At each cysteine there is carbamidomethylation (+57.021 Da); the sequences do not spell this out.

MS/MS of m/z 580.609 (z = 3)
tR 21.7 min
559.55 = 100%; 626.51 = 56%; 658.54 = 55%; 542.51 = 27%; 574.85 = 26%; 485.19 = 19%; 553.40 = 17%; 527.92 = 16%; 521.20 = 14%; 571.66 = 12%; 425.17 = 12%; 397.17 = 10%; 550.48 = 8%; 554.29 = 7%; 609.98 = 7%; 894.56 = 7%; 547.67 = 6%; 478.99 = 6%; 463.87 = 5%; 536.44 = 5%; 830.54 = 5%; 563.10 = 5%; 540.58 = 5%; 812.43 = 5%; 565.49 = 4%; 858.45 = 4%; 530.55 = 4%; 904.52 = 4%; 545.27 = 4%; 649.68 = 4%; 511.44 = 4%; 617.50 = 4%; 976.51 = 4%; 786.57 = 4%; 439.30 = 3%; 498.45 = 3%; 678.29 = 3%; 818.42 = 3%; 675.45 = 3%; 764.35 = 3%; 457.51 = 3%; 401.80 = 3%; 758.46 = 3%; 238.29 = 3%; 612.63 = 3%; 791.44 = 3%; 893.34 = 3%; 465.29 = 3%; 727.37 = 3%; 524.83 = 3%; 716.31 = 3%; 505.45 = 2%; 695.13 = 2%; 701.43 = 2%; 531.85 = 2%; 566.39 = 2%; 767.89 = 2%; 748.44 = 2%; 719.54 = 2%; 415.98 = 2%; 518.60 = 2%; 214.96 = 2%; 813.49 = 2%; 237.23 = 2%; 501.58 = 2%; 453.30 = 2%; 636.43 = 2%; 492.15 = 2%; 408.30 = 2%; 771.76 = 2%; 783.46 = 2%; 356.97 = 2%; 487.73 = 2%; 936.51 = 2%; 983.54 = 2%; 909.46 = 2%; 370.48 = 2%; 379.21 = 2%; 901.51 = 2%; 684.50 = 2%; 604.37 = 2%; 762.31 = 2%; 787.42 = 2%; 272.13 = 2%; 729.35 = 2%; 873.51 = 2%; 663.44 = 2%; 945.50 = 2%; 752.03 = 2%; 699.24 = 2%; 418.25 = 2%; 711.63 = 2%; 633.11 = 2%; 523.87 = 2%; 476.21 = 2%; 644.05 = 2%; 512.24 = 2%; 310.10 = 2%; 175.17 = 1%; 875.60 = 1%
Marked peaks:
  830.54 y7
  465.29 y8(2+) +V
  609.98 y11(2+) +AM(ox)A
  658.54 y12(2+) +P
  485.19 y13(3+) +H
  542.51 y15(3+) +GD
  425.17 b4
  397.17 b8-H2O(2+) or a4
Sequence: DGDHPAM(ox)AVTTAERPR
Assignment confidence: firm
Competing matches: none found
Mods: oxidation on M7 | Formula: C70H114N24O26S | Monoisotopic mass: 1738.8057 Da | Matched intensity: 22% | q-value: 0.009 | Observed mass: 1738.805 Da

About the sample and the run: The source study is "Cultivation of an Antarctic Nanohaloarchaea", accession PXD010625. Sample conditions: run type: fraction series; organism: Candidatus Nanohaloarchaeum antarcticus with Halorubrum lacusprofundi (enrichment co-culture); material: cells (whole cell protein extract); extract: SDS-PAGE gel slice, in-gel trypsin digest; fraction: gel slice below 52 kDa. Digestion protease: trypsin. Instrument for these spectra: Orbitrap Fusion Lumos. MS2 resolution: low (0.5 m/z tolerance).